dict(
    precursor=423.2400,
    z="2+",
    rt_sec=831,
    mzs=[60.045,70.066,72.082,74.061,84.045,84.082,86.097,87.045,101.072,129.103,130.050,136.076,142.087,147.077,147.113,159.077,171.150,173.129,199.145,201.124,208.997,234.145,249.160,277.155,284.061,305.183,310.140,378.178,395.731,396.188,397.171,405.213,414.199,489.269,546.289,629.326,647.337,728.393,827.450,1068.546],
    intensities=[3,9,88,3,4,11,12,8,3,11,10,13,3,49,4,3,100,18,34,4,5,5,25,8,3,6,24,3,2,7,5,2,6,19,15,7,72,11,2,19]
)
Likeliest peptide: VVTGPSASK (secure)
Chemical formula: C36H64N10O13
Calculated mass: 844.4654 Da
Precursor error: +0.0 ppm
Residues whose order the peaks leave open: P5-S6
Labelled peaks:
60.045	imm S
70.066	imm P
72.082	imm V
74.061	imm T
84.082	imm K-17
129.103	y1-18
147.113	y1
159.077	TG internal
171.150	a2
173.129	VT-28 internal
199.145	b2
201.124	VT internal
234.145	y2
305.183	y3
489.269	y5
546.289	y6
629.326	y7-18
647.337	y7
728.393	y8-18

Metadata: The analysed material came from Homo sapiens. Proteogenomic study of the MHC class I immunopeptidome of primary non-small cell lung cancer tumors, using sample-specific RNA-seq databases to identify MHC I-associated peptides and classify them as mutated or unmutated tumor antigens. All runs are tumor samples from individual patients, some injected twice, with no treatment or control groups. Conditions of this sample: material: lung tumor tissue; clinical group: non-small cell lung carcinoma; extract: MHC class I immunoprecipitation (W6/32), eluted peptides. The workflow contained no protease digestion step. MS/MS acquired on orbitrap.